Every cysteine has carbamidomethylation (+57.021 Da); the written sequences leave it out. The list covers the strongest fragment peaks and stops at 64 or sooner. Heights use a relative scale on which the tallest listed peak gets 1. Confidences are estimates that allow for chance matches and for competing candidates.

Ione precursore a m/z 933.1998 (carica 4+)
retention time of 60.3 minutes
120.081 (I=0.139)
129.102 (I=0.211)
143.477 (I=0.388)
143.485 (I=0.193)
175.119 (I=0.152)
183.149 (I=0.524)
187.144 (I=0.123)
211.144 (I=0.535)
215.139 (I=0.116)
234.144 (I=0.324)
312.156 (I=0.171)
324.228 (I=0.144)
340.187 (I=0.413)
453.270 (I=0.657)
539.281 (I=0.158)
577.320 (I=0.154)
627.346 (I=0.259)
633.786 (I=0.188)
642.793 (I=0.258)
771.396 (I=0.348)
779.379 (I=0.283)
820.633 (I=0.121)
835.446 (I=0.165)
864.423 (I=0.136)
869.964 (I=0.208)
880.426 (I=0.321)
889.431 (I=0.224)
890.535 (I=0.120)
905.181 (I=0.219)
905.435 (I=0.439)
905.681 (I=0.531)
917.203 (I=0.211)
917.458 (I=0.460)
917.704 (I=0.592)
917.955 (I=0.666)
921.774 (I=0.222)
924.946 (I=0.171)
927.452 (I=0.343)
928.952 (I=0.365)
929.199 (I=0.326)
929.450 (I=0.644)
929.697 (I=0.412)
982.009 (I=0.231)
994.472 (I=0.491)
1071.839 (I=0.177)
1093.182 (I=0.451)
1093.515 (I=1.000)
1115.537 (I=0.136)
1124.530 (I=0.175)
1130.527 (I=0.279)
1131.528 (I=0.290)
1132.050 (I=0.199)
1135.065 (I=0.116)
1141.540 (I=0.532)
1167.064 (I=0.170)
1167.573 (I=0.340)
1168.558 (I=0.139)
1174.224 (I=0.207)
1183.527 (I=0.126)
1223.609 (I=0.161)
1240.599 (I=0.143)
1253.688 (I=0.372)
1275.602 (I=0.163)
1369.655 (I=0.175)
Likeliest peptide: LPIEPNEM(ox)DQTLANM(ox)FDKKLEVFNTSDTLESK
Reliability: confident
Mass error: -2.7 ppm
Matched intensity: 62%
Cleavages seen: 16 of 31
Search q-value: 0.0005
Protein: Condensin complex subunit dpy-26 (dpy-26, G5EGE9)
Residues: 466-497
Taxon: Caenorhabditis elegans
Labelled peaks:
120.081: immonium F
129.102: y1-H2O
183.149: a2
211.144: b2
234.144: y2
324.228: b3
340.187: internal-PIE
453.270: b4
577.320: y5
779.379: y7
869.964: y15++
880.426: y8
917.203: parent-CH4SO++++
917.458: parent-CH4SO++++ M+1
917.704: parent-CH4SO++++ M+2
917.955: parent-CH4SO++++ M+3
928.952: parent-NH3++++
929.199: parent-NH3++++ M+1
929.450: parent-NH3++++ M+2
929.697: parent-NH3++++ M+3
994.472: y9
1093.182: y28+++
1093.515: y28+++ M+1
1115.537: b19-H2O++
1124.530: b19++
1135.065: y20-CH4SO++
1141.540: y10
1167.064: y20++
1167.573: y20++ M+1
1183.527: b10
1223.609: y21++
1240.599: y11
1369.655: y12

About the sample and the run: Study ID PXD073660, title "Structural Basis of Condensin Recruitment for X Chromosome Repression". This one is from Caenorhabditis elegans. Sample conditions: treatment: BS3 cross-linking; dose: 0.5 mM BS3; extract: in-gel trypsin digest of cross-linked bands. Protein digestion was performed with trypsin. MS/MS acquired on Orbitrap Ascend.